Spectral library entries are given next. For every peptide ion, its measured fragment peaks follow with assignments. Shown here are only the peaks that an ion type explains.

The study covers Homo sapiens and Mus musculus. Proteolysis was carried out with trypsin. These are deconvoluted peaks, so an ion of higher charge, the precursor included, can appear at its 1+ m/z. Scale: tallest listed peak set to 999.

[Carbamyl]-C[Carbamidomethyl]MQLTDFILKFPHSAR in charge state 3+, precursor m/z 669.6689
```text
1803.95 ... 999 y15+
1544.85 ... 779 y13+
1431.77 ... 749 y12+
204.04 ... 735 b1+
1655.89 ... 427 y14-NH3+
567.30 ... 424 y5+
1672.91 ... 411 y14+
176.05 ... 367 a1+
714.36 ... 338 y6+
120.08 ... 268 immonium F
1330.72 ... 268 y11+
133.04 ... 262 immonium C(cam)
842.46 ... 245 y7+
1215.69 ... 191 y10+
955.54 ... 189 y8+
335.08 ... 121 b2+
1654.89 ... 110 y14-H2O+
104.05 ... 107 immonium M
175.12 ... 93 y1+
260.11 ... 90 int(MQ)
101.07 ... 81 immonium Q
364.15 ... 75 int(TDF)
477.23 ... 63 int(LTDF)
187.14 ... 59 int(LT-CO)
215.14 ... 59 int(LT)
827.96 ... 57 y14-H2O++
446.11 ... 52 b3-NH3+
1068.63 ... 41 y9+
```
Conf.: highly likely

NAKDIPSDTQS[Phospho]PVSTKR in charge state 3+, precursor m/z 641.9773
```text
687.42 ... 999 y6+
691.82 ... 441 y12++
542.30 ... 411 b5+
756.44 ... 405 y7-H3PO4+
175.12 ... 292 y1+
429.21 ... 263 b4+
756.88 ... 206 y14-H3PO4++
491.29 ... 186 y4+
158.09 ... 180 a2+
493.28 ... 172 y9-H3PO4++
841.41 ... 167 b8+
186.09 ... 164 b2+
1640.86 ... 127 y15-H3PO4+
101.07 ... 88 immonium Q
884.50 ... 71 y8-H3PO4+
854.41 ... 71 y7+
942.46 ... 66 b9+
471.73 ... 61 b9++
869.92 ... 50 y15++
699.37 ... 47 y13-H3PO4++
748.36 ... 45 y13++
```
Conf.: almost certain